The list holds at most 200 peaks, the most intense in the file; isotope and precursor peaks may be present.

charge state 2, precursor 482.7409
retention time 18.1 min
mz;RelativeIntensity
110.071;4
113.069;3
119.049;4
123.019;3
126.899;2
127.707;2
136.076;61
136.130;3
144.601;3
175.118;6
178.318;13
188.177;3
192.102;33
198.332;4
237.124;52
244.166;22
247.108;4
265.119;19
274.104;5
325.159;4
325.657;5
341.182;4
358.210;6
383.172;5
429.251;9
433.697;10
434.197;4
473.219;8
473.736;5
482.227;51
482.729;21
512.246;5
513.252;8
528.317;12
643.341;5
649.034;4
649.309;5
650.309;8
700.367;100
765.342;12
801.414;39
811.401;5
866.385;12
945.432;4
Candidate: YTGDVANPK (99%)
Modifications: none
Molecular formula: C42H65N11O15
Calculated monoisotopic mass: 963.4662 Da
Explained intensity: 57%
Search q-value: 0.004
Ions assigned: 136.076: immonium Y, 237.124: a2, 244.166: y2, 247.108: b2-H2O, 265.119: b2, 274.104: int. TGD, 341.182: y3-NH3, 358.210: y3, 429.251: y4, 473.736: precursor-H2O++, 528.317: y5, 643.341: y6, 700.367: y7, 801.414: y8

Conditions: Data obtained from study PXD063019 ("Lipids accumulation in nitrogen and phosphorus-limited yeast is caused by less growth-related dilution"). The study covers Yarrowia lipolytica and Rhodotorula toruloides. Recorded for this sample: strain: IFO0880; material: cells; method: label-free data-dependent acquisition, Orbitrap Fusion Lumos. Digested with trypsin. Fragmentation used: HCD.